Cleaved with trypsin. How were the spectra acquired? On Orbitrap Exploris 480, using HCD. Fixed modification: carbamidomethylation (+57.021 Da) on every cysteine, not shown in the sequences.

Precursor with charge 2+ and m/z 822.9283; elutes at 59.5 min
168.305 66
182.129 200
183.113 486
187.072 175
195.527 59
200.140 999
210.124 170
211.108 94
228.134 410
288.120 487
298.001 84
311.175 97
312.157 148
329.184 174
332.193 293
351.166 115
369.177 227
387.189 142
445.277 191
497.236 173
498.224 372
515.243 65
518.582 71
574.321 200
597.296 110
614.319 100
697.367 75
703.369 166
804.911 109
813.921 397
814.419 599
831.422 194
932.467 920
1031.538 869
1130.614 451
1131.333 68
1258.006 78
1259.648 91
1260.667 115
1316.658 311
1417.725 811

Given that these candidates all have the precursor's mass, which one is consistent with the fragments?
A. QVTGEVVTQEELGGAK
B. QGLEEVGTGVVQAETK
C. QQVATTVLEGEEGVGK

Selected: A, QVTGEVVTQEELGGAK. Matched b and y ions: 16 for A, 0 for B and 0 for C.

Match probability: 99%
Explained peaks: 187.072 int. GE, 200.140 a2, 210.124 b2-H2O, 211.108 b2-NH3, 228.134 b2, 288.120 int. TGE, 311.175 b3-H2O, 312.157 b3-NH3, 329.184 b3, 332.193 y4, 369.177 b4-NH3, 387.189 int. VTGE, 445.277 y5, 497.236 b5-H2O, 498.224 b5-NH3, 515.243 b5, 574.321 y6, 597.296 b6-NH3, 614.319 b6, 703.369 y7, 813.921 precursor-H2O^2, 814.419 b8, 831.422 y8, 932.467 y9, 1031.538 y10, 1130.614 y11, 1259.648 y12, 1316.658 y13, 1417.725 y14